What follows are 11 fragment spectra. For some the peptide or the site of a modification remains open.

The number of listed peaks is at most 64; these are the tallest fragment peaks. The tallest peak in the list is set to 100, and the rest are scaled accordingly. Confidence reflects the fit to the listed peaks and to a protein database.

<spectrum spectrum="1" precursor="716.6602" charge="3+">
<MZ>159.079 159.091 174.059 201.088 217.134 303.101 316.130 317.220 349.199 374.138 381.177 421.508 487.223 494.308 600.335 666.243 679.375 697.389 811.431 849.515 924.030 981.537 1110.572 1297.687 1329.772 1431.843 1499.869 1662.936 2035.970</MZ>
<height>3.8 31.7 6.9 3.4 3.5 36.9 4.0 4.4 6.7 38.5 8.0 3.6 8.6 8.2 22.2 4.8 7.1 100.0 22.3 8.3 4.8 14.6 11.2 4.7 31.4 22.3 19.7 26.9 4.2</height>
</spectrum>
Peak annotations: no ion series assigned
Peptide candidates: unassigned
Neutral mass: 2146.959 Da

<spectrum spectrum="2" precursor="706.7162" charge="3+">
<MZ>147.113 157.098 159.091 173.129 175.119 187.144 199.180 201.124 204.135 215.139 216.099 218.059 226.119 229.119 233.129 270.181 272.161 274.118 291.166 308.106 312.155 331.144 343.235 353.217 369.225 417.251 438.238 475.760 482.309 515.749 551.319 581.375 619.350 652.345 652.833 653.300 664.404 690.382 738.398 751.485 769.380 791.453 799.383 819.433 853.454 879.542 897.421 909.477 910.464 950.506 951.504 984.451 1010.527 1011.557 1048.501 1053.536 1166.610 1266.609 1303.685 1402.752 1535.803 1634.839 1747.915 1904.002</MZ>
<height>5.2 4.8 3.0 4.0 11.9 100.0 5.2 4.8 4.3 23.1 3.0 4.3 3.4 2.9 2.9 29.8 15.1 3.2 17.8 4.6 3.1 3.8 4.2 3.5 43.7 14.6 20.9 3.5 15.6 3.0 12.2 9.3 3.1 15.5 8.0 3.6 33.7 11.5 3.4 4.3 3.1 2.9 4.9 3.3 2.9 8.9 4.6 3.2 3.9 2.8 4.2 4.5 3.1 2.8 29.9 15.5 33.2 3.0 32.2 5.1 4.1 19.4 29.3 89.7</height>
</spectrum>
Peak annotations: no ion series assigned
Peptide candidates: unassigned
Neutral mass: 2117.127 Da

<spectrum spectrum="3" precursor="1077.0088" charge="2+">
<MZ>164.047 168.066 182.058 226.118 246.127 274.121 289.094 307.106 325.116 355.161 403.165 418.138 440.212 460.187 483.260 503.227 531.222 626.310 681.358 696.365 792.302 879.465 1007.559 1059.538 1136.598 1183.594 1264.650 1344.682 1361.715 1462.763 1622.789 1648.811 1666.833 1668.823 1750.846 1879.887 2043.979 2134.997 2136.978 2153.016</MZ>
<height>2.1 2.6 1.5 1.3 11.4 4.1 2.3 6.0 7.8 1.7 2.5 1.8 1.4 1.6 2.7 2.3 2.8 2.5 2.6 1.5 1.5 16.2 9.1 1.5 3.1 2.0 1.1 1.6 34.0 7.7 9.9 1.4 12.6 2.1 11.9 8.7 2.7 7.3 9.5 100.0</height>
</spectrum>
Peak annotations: no ion series assigned
Peptide candidates: no peptide assigned
Neutral mass: 2152.003 Da

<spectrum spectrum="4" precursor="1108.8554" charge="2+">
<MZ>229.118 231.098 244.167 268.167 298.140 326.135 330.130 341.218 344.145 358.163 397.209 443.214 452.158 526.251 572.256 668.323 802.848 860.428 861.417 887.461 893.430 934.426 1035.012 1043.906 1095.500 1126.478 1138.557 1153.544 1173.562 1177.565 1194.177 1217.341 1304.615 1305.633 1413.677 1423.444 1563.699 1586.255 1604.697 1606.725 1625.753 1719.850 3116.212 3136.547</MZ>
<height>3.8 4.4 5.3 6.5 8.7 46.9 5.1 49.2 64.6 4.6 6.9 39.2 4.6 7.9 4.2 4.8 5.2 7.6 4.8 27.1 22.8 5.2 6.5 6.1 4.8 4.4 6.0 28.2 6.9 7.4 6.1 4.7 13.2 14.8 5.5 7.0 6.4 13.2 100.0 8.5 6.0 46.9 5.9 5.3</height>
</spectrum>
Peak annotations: no ion series assigned
Peptide candidates: none found
Neutral mass: 2215.696 Da

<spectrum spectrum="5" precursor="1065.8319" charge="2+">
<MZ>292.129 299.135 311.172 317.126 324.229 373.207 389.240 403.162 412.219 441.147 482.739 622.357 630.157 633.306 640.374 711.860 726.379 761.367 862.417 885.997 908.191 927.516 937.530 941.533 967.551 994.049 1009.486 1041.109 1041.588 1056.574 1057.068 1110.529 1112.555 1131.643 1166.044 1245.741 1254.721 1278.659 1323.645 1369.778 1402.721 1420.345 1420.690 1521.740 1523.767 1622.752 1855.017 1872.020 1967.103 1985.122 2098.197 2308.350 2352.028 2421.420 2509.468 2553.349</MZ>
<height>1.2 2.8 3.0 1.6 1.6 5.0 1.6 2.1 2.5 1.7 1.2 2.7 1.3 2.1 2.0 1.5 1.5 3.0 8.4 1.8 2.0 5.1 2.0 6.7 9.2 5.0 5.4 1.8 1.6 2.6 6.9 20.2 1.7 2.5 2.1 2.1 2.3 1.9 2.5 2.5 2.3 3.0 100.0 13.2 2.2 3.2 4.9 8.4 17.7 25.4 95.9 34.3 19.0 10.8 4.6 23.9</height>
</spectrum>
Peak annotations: no ion series assigned
Peptide candidates: unassigned
Neutral mass: 2129.649 Da

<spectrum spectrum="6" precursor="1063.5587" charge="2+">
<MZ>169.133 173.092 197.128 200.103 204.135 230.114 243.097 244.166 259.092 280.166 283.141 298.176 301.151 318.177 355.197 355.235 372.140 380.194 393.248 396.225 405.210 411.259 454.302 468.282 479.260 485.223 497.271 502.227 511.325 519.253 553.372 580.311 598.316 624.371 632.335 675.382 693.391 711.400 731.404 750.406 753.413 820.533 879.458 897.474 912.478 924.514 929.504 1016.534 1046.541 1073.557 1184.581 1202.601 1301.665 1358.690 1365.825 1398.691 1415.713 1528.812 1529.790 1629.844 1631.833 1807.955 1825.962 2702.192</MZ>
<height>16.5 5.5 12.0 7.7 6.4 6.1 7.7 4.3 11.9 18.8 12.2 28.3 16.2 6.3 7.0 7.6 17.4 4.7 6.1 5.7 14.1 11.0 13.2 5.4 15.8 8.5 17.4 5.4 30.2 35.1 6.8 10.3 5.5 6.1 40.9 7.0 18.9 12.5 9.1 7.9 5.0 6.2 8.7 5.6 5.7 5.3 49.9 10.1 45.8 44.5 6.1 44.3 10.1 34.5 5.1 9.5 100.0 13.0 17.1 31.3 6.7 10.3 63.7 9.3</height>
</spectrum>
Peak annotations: no ion series assigned
Peptide candidates: unassigned
Neutral mass: 2125.103 Da

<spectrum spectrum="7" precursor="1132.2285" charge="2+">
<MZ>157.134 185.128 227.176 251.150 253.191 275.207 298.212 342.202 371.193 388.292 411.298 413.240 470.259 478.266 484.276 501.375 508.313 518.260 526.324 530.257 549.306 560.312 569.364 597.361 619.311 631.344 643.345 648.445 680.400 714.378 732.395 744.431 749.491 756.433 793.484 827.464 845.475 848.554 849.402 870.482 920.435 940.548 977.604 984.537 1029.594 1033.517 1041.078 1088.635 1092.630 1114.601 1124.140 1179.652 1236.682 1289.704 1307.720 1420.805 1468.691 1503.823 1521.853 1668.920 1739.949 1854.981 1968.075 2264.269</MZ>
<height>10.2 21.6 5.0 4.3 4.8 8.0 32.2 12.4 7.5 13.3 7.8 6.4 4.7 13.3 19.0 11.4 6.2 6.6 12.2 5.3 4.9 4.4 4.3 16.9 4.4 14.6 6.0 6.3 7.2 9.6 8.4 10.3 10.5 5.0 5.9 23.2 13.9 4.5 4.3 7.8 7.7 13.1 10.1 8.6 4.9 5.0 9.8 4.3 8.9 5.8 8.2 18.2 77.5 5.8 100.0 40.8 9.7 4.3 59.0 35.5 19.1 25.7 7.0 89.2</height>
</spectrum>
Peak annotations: no ion series assigned
Peptide candidates: no peptide assigned
Neutral mass: 2262.442 Da

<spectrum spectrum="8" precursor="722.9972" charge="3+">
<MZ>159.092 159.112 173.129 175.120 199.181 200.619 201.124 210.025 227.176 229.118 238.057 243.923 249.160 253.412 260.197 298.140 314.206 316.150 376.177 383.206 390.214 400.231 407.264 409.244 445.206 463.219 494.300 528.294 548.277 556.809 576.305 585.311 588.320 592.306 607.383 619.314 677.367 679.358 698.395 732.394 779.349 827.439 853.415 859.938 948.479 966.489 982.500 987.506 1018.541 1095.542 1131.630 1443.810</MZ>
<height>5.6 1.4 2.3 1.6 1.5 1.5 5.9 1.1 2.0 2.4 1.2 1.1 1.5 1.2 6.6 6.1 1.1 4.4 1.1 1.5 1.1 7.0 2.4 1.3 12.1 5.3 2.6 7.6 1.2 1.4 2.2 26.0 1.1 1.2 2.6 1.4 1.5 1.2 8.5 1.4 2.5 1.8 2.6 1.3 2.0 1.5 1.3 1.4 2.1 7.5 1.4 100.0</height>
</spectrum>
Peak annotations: no ion series assigned
Peptide candidates: unassigned
Neutral mass: 2165.970 Da

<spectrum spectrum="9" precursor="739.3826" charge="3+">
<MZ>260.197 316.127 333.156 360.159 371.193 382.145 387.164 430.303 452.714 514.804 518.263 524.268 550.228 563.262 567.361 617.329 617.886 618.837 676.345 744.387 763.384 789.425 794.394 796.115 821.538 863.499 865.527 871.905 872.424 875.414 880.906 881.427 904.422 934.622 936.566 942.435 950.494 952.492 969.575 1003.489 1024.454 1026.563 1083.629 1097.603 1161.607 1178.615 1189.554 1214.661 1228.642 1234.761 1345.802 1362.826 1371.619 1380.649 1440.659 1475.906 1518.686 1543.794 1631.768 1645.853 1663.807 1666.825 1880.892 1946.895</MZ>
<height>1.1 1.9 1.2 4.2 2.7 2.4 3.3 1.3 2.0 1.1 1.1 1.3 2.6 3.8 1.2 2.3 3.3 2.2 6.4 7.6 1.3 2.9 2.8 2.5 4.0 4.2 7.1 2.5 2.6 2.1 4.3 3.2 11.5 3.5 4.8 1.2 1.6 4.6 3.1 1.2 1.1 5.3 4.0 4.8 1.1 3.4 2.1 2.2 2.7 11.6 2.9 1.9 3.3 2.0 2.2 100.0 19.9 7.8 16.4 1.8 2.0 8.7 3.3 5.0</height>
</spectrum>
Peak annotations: no ion series assigned
Peptide candidates: none found
Neutral mass: 2215.126 Da

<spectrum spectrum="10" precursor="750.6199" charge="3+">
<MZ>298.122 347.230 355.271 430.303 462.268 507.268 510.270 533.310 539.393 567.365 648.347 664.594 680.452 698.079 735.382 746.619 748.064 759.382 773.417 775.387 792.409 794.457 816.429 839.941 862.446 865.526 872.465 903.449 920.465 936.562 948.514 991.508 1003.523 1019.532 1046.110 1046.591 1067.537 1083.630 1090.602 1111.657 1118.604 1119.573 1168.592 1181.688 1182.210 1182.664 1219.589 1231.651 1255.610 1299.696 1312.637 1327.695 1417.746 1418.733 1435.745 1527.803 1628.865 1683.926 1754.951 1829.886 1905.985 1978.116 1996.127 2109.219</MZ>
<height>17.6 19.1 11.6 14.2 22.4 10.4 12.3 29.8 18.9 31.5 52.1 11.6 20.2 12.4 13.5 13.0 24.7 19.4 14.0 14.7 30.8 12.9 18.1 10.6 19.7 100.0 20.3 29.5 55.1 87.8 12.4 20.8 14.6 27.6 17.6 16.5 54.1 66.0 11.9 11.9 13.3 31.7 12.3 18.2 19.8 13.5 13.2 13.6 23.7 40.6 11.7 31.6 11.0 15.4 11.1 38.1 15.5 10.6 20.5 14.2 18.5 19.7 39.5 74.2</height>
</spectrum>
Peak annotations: no ion series assigned
Peptide candidates: none found
Neutral mass: 2248.838 Da

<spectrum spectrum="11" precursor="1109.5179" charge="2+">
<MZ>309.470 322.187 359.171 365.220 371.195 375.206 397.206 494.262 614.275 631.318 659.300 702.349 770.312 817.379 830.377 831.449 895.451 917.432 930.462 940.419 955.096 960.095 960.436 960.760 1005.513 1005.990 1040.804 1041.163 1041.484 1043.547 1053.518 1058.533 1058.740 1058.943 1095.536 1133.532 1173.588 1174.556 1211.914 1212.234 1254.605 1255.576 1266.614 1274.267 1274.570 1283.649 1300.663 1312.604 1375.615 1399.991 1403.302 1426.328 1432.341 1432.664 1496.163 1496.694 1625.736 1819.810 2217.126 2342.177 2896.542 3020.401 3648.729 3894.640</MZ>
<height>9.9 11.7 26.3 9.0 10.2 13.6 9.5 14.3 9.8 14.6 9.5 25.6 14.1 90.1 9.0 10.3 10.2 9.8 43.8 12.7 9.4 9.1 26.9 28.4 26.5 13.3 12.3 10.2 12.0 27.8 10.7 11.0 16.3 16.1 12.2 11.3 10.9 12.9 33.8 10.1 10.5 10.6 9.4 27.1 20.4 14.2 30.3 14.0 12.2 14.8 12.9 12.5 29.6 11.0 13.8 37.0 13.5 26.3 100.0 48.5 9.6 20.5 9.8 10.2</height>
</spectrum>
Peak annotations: no ion series assigned
Peptide candidates: unidentified
Neutral mass: 2217.021 Da

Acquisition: Sample from Nematostella vectensis. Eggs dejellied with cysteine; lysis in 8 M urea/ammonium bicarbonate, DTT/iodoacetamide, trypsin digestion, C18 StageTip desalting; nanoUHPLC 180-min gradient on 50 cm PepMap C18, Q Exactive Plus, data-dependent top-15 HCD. The peptides result from digestion with trypsin. Fragment peaks have been charge-reduced to 1+ wherever their charge could be determined.